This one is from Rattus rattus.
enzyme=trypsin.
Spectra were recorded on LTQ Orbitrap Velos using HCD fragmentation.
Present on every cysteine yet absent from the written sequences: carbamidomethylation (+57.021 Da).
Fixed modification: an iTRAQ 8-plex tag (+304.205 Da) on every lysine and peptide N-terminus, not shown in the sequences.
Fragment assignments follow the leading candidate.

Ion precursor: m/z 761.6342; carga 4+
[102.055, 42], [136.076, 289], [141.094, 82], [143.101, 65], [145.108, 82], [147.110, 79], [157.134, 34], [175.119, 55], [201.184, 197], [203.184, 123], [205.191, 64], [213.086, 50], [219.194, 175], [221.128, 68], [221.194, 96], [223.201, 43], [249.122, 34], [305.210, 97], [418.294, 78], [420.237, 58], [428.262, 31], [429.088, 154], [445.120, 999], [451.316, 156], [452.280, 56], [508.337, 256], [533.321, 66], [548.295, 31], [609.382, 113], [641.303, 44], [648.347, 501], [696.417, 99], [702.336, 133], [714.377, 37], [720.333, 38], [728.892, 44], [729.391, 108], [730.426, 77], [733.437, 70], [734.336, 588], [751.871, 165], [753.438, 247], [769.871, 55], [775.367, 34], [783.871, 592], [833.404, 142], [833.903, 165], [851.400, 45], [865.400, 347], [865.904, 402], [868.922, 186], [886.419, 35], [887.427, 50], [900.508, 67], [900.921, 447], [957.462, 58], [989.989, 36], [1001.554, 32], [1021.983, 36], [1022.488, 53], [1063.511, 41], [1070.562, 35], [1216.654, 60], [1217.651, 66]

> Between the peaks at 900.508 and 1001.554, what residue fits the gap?
They sit 101.046 apart, and that matches threonine (T) (residue mass 101.048).

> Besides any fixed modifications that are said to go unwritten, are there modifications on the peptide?
Yes. The peptide carries the following: oxidation on M7.

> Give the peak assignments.
imm E = 102.055, imm Y = 136.076, intact tag = 305.210, y1 = 451.316, y2 = 508.337, b3 = 548.295, y3 = 609.382, b9²⁺ = 641.303, y4 = 696.417, b11²⁺ = 734.336, y5 = 753.438, b12²⁺ = 783.871, b13²⁺ = 865.400, b13²⁺ M+1 = 865.904, y6 = 900.508, b14²⁺ = 900.921, b15²⁺ = 957.462, y7 = 1001.554, b16²⁺ = 1021.983, b16²⁺ M+1 = 1022.488

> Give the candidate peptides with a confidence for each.
1) GGEATRM(+15.99)EEGEVYAIETFGSTGK 99%